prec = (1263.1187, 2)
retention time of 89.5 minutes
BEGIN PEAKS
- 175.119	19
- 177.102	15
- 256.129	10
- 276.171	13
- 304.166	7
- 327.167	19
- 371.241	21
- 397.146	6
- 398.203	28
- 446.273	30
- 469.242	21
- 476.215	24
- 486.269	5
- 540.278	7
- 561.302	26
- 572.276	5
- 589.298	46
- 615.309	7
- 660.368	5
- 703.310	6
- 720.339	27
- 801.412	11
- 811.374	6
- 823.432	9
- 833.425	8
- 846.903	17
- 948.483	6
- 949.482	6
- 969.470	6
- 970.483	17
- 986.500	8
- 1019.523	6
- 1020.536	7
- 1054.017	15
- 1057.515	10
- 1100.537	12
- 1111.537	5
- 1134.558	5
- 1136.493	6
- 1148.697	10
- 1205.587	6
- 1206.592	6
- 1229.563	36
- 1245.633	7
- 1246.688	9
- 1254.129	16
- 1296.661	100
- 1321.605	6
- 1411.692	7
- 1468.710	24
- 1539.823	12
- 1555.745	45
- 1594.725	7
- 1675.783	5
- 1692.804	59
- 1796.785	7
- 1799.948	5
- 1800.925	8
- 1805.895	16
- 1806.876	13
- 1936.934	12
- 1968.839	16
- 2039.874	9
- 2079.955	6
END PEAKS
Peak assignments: 175.12 = y1, 446.27 = y4, 561.30 = y5, 660.37 = y6, 823.43 = y7, 986.50 = y8, 1100.54 = y9, 1296.66 = y11, 1411.69 = y12, 1468.71 = y13, 1555.75 = y14, 1692.80 = y15, 846.90 = y15^2+, 1805.90 = y16, 1936.93 = y17, 1054.02 = y19^2+, 1111.54 = y20^2+, 304.17 = b2, 476.22 = b4, 589.30 = b5, 720.34 = b6, 833.43 = b7, 970.48 = b8, 1057.52 = b9, 1229.56 = b11, 2079.96 = b18, 969.47 = y8-NH3, 1675.78 = y15-NH3, 177.10 = a1, 276.17 = a2, 397.15 = int HSGD
Proposed sequence: (+57.02)-FVDGLMIHSGDPVNYYVDTAVR
P(correct): 0.65
Neutral mass: 2524.223 Da

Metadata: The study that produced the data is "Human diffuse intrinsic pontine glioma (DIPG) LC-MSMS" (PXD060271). The sample was sourced from Homo sapiens. Digestion protease: trypsin. The fragmentation method was HCD, and the measurements were made on Q Exactive HF.